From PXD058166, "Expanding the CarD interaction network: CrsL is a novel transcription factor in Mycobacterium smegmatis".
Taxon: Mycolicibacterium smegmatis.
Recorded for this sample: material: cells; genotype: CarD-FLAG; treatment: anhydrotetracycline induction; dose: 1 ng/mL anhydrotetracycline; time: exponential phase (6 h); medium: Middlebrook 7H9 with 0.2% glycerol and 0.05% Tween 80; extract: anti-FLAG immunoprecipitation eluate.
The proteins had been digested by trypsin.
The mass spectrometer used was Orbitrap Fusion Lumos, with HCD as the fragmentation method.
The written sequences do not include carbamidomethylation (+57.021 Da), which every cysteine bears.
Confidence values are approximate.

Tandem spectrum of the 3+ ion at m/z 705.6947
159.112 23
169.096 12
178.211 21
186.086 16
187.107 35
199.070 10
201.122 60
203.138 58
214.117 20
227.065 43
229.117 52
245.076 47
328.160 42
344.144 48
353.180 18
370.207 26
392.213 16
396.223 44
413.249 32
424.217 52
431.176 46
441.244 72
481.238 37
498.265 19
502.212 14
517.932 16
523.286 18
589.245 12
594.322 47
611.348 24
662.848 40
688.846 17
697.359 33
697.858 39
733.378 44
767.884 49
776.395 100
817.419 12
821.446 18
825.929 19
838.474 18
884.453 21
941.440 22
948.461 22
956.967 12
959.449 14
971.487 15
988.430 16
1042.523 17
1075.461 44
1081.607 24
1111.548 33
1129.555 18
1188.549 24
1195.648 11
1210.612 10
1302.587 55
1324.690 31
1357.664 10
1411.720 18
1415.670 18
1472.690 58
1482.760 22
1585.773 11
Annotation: y2 +LA 203.138, b3 +AAA 214.117, b4 +N 328.160, b5 +L 441.244, b6 +G 498.265, b7 +I 611.348, b9 +NL 838.474, b11 +SR 1081.607, b12 +N 1195.648, b13 +E 1324.690, b13^2 662.848, b14 +S 1411.720, b15 +A 1482.760, b19^2 956.967, b5-NH3 424.217, b6-NH3 481.238, b7-NH3 594.322, b9-NH3 821.446, b14-H2O^2 697.359, b14-NH3^2 697.858, b16-H2O^2 776.395, b17-H2O^2 825.929, b19-NH3^2 948.461, a5 413.249, internal SV-CO 159.112, internal SV-H2O 169.096, internal AN 186.086, internal SV 187.107, internal LS 201.122, internal ED-H2O 227.065, internal VE 229.117, internal ED 245.076, internal VED 344.144, internal AANL 370.207, internal SVED 431.176
Putative IDs:
- AAANLGINLSRNESASVEDLA, probability 0.99
Molecular formula: C87H147N27O34 | Calculated monoisotopic mass: 2114.0604 Da | Mass error: +0.9 ppm | Intensity explained: 64% | Bonds covered: 12 of 20 | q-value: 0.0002 | Taxon: Mycolicibacterium smegmatis | Precursor neutral mass: 2114.062 Da